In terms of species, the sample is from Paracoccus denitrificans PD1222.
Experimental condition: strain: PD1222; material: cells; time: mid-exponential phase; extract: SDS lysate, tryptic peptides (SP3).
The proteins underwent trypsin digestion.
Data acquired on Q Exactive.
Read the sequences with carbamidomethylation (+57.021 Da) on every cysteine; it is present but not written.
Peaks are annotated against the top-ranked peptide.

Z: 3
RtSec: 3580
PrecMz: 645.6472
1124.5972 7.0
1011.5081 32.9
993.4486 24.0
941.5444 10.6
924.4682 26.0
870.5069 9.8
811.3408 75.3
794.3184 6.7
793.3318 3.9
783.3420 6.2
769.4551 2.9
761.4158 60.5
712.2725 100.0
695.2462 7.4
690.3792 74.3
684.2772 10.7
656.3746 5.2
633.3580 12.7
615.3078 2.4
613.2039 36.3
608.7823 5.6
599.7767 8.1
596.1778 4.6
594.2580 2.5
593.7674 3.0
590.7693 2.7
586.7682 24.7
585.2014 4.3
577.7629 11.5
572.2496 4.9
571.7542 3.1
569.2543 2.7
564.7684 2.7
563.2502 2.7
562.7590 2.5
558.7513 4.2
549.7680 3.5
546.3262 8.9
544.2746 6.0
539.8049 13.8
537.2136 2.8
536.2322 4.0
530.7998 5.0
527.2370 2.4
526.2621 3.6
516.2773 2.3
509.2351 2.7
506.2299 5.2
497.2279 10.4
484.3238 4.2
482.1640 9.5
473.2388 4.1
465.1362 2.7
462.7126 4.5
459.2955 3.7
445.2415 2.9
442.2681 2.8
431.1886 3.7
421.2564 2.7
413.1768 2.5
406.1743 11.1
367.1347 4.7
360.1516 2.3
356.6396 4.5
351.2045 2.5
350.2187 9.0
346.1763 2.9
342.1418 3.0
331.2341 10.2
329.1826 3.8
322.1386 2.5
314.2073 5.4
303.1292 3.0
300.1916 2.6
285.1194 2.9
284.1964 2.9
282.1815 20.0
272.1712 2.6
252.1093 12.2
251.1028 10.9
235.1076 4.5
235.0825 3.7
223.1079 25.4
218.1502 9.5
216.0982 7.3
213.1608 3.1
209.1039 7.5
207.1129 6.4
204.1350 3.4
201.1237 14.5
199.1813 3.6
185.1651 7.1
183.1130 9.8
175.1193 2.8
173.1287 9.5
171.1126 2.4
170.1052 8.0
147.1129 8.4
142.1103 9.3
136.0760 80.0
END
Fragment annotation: imm. Y at 136.0760, y1 at 147.1129, internal VI-CO at 185.1651, y2-NH3 at 201.1237, internal YA-CO at 207.1129, internal VI at 213.1608, internal SQ at 216.0982, y2 at 218.1502, internal SY-CO at 223.1079, b2-NH3 at 235.0825, internal YA at 235.1076, internal SY at 251.1028, b2 at 252.1093, internal VIS-H2O at 282.1815, internal SSQ-H2O at 285.1194, internal VIS at 300.1916, internal SSQ at 303.1292, y3-NH3 at 314.2073, internal SYA at 322.1386, internal SQL at 329.1826, y3 at 331.2341, b6(2+) at 356.6396, internal GSSQ at 360.1516, b3 at 367.1347, b7(2+) at 406.1743, y4-NH3 at 442.2681, y4 at 459.2955, b8(2+) at 462.7126, b4-NH3 at 465.1362, b4 at 482.1640, b9-H2O(2+) at 497.2279, b9(2+) at 506.2299, y5 at 546.3262, b5-NH3 at 596.1778, b5 at 613.2039, y6 at 633.3580, a6 at 684.2772, y7 at 690.3792, b6-NH3 at 695.2462, b6 at 712.2725, y8 at 761.4158, a7 at 783.3420, b7-H2O at 793.3318, b7-NH3 at 794.3184, b7 at 811.3408, b9-H2O at 993.4486, y10 at 1011.5081, y11 at 1124.5972
Candidates, best first:
* NHDDMVVISYAGSSQLAK (prob. 99%)
Modified residues: none | Molecular formula: C82H131N23O29S | Monoisotopic mass: 1933.9204 Da | Bonds covered: 16 of 17 | Protein: Molybdenum ABC transporter, periplasmic molybdate-binding protein (Pden_2665, A1B5F8) | Taxon: Paracoccus denitrificans